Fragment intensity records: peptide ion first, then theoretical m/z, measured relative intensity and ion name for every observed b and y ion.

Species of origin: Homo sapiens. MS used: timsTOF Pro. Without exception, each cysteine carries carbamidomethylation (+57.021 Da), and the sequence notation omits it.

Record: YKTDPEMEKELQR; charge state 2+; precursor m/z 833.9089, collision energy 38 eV
292.166	23	b_2
393.213	66	b_3
416.262	40	y_3
508.240	100	b_4
545.304	29	y_4
605.293	30	b_5
673.399	8	y_5
734.336	18	b_6
802.442	32	y_6
865.376	37	b_7
933.482	29	y_7
994.419	35	b_8
1062.525	13	y_8
1122.514	7	b_9
1159.578	14	y_9
1251.556	36	b_10
1274.604	48	y_10

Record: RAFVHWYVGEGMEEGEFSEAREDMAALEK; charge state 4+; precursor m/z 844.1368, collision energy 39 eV
276.155	26	y_2
306.174	28	b_5^2+
375.214	19	b_3
389.239	39	y_3
399.214	73	b_6^2+
460.277	5	y_4
474.282	56	b_4
480.746	82	b_7^2+
530.280	48	b_8^2+
531.314	11	y_5
558.791	43	b_9^2+
567.285	35	y_10^2+
611.341	100	b_5
623.312	32	b_10^2+
631.806	16	y_11^2+
651.823	27	b_11^2+
662.354	27	y_6
675.322	18	y_12^2+
717.343	10	b_12^2+
748.856	22	y_13^2+
781.864	16	b_13^2+
797.421	13	b_6
813.377	25	y_14^2+
841.888	46	y_15^2+
846.385	21	b_14^2+
874.896	11	b_15^2+
906.409	11	y_16^2+
906.424	16	y_8
960.484	5	b_7
970.931	11	y_17^2+
1036.451	40	y_18^2+
1056.468	19	b_18^2+
1059.552	6	b_8
1064.962	21	y_19^2+
1120.989	24	b_19^2+
1129.483	27	y_20^2+
1157.994	25	y_21^2+
1207.528	30	y_22^2+
1289.060	5	y_23^2+
1496.705	17	y_13

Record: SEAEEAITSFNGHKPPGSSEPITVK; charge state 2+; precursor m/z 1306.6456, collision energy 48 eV
557.366	100	y_5
617.241	46	b_6
730.325	85	b_7
773.440	22	y_7
1111.599	61	y_11

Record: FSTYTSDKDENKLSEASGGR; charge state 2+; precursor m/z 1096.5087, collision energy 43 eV
336.155	72	b_3
376.194	97	y_4
447.231	100	y_5
663.306	50	y_7
904.485	64	y_9
930.420	78	b_8
1018.528	48	y_10

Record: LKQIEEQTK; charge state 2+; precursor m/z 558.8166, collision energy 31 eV
242.186	44	b_2
248.160	20	y_2
370.245	30	b_3
376.219	30	y_3
483.329	34	b_4
505.262	100	y_4
612.372	22	b_5
634.304	66	y_5
741.414	15	b_6
747.388	36	y_6
869.473	44	b_7
875.447	67	y_7
970.520	22	b_8
1003.542	7	y_8

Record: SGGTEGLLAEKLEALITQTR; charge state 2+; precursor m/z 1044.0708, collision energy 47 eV
505.273	33	y_4
602.278	63	b_7
618.357	69	y_5
715.362	16	b_8
731.441	43	y_6
786.399	96	b_9
802.478	30	y_7
915.442	40	b_10
931.521	16	y_8
1043.537	89	b_11
1044.605	100	y_9
1156.621	16	b_12
1372.779	66	y_12